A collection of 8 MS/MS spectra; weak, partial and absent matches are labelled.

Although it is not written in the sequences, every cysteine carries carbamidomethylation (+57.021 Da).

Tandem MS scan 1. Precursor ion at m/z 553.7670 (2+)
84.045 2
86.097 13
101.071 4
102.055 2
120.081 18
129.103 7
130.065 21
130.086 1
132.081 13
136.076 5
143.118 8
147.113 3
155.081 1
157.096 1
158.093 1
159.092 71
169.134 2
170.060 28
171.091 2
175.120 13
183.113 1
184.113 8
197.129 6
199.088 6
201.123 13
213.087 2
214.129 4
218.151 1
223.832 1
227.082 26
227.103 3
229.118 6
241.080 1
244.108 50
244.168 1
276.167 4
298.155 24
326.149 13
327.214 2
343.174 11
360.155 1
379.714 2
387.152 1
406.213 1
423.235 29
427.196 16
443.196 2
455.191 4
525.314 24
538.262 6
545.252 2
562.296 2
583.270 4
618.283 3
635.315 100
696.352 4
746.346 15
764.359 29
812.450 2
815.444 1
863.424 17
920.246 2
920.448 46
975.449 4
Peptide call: no reliable match

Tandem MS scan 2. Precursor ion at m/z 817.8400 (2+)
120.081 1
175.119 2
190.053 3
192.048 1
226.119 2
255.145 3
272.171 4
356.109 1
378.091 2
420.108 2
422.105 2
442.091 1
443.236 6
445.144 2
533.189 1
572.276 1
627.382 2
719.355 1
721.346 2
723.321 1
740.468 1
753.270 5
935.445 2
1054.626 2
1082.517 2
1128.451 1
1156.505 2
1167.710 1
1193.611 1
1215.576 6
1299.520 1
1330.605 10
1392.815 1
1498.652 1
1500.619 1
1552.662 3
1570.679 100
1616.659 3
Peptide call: no peptide assigned

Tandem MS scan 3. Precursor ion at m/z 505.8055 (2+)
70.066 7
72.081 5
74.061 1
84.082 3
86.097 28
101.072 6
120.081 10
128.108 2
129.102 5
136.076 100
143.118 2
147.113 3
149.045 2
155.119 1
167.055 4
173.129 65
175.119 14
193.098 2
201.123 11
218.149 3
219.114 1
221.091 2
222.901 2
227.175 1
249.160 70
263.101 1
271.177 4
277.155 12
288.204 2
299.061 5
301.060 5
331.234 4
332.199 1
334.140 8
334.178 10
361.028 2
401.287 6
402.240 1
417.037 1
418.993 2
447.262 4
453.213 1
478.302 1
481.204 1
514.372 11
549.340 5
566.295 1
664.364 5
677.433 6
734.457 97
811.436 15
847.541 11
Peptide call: unknown

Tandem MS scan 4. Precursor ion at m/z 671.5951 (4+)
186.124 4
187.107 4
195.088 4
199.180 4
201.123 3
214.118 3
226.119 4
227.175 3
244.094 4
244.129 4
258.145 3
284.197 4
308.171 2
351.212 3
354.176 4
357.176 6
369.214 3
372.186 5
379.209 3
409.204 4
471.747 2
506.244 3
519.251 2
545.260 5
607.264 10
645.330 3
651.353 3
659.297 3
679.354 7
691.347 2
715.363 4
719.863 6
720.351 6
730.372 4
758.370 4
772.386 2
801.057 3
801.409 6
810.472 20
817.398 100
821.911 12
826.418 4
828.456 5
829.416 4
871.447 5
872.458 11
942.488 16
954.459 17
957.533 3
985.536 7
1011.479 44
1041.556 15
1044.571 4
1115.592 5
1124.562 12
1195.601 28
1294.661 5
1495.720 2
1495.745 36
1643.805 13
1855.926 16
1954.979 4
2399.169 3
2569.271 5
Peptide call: unknown

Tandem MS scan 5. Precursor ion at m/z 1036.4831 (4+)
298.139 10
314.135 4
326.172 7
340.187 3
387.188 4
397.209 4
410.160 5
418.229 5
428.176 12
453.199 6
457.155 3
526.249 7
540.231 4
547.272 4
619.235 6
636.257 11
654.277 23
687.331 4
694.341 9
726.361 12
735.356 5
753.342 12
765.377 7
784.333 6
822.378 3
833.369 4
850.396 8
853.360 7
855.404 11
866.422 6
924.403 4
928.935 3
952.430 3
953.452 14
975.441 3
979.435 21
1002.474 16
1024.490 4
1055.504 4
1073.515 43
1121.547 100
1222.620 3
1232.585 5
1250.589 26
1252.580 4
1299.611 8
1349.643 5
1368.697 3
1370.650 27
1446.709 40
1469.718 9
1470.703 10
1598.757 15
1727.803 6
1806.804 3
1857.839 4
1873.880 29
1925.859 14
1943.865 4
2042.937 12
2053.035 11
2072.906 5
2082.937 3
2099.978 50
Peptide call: no confident match

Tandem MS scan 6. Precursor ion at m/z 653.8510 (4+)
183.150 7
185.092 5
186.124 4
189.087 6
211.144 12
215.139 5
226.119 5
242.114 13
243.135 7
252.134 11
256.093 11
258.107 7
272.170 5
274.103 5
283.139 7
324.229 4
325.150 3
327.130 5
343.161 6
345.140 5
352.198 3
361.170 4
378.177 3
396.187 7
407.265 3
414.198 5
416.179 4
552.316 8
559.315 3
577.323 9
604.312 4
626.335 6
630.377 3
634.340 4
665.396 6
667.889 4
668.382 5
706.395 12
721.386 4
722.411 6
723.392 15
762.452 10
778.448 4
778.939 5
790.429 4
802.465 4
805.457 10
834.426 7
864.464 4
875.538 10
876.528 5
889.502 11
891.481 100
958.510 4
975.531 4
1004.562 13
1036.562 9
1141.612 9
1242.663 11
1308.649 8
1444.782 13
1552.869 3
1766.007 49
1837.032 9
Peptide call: none found

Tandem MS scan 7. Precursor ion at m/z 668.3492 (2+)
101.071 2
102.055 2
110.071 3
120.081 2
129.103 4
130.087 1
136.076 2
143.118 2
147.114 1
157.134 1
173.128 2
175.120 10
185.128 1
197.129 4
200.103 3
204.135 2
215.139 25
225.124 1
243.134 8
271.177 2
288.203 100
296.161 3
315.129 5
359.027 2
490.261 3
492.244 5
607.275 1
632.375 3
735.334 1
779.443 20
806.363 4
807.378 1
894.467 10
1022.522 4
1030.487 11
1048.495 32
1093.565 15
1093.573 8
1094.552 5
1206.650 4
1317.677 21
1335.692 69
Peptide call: none found

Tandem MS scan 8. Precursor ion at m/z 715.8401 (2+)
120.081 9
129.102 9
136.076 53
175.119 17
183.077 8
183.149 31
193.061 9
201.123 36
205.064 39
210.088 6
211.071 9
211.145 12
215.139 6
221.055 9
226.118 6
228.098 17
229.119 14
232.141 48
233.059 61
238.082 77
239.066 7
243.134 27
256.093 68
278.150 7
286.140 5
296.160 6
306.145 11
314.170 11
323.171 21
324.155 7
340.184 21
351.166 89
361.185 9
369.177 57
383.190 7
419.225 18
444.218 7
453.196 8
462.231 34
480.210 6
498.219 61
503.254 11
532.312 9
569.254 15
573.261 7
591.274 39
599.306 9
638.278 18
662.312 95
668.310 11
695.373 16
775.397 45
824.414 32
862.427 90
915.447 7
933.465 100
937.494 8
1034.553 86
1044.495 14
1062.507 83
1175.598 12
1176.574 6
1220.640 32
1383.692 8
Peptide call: unknown

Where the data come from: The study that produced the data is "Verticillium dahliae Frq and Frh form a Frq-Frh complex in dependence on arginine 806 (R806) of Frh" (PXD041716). organism=Verticillium dahliae JR2. Proteolysis was carried out with trypsin. Data acquired on Q Exactive HF. These are deconvoluted peaks, so an ion of higher charge, the precursor included, can appear at its 1+ m/z.